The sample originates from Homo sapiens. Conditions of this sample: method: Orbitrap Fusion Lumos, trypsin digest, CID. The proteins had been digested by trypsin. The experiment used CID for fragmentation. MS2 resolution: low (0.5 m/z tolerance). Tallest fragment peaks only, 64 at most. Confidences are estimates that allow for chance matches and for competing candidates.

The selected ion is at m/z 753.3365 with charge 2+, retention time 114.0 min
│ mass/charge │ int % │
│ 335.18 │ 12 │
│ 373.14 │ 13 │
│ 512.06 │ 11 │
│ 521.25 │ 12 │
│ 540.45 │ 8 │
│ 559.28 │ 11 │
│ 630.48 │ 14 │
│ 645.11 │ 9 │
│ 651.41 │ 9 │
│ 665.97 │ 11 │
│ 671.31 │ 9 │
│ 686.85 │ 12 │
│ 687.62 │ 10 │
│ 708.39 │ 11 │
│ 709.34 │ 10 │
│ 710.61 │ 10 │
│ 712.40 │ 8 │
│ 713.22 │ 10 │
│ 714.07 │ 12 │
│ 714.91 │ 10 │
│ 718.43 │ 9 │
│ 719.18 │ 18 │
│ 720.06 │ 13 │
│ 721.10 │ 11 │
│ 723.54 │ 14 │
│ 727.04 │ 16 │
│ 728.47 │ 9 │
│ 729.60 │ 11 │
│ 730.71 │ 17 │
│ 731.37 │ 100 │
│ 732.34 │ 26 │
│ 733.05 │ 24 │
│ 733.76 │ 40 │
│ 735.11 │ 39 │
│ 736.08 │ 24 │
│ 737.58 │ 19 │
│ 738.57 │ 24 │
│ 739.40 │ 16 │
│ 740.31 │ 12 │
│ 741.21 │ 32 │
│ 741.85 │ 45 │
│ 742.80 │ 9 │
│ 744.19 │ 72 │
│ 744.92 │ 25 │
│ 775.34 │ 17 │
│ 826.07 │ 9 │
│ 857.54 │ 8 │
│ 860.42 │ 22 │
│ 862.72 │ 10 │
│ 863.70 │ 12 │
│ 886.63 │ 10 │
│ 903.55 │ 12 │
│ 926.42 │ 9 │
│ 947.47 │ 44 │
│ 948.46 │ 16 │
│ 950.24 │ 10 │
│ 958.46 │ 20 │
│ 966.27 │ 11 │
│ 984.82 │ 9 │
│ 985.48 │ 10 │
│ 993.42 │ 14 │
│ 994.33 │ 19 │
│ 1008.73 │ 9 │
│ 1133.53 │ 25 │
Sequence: WGEWSEPLWC[+57.0215]R
Match confidence: very high, 99%
Other contenders: none close
PTMs: carbamidomethylation on C10
Formula: C70H92N18O18S
Monoisotopic mass: 1504.6558 Da
Error: +1.8 ppm
Intensity explained: 34%
From protein: Vitelline membrane outer layer protein 1 homolog (VMO1, Q7Z5L0)
Position in protein: 105-115
Observed mass: 1504.658 Da
Cleavage: one end was not made by the enzyme
Stretches of unproven order: W1-E3, P7-L8, C10-R11
Annotated peaks: 335.18 = y2, 521.25 = y3, 731.37 = y5, 860.42 = y6, 947.47 = y7, 1133.53 = y8, 373.14 = b3, 559.28 = b4, 775.34 = b6, 985.48 = b8, 744.19 = parent-18^2, 732.34 = y5 iso1, 948.46 = y7 iso1